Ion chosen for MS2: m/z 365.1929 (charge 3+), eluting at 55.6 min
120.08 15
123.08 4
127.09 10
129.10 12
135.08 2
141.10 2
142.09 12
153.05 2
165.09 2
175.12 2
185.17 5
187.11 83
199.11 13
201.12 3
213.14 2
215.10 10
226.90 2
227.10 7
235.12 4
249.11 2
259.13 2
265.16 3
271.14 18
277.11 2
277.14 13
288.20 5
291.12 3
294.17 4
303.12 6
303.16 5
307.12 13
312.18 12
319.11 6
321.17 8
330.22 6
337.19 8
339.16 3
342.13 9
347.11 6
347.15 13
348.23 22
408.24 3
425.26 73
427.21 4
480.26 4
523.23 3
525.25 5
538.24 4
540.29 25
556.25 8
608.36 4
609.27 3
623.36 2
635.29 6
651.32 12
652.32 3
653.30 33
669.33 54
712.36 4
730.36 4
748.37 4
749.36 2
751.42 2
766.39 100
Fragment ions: 288.20 y2, 425.26 y3, 213.14 y3^2, 540.29 y4, 669.33 y5, 766.39 y6, 215.10 b2, 408.24 y3-NH3, 651.32 y5-H2O, 748.37 y6-H2O, 749.36 y6-NH3, 187.11 a2, 199.11 int(PE-CO), 227.10 int(PE), 294.17 int(HR), 342.13 int(PED), 538.24 int(EDHR), 635.29 int(PEDHR)
Proposed peptide: DVIPEDHRL, probability 99%
Modifications: none
Elemental formula: C47H76N14O16
Precursor error: +0.5 ppm
Matched intensity: 58%
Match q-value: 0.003
Protein: Thioredoxin-interacting protein (TXNIP, Q9H3M7)
Location: 336-344
Species: Homo sapiens
Precursor neutral mass: 1092.557 Da

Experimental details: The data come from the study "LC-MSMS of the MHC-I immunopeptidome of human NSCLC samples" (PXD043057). Sampled organism(s): Homo sapiens. The peptides were analyzed without enzymatic digestion. Instrument = orbitrap.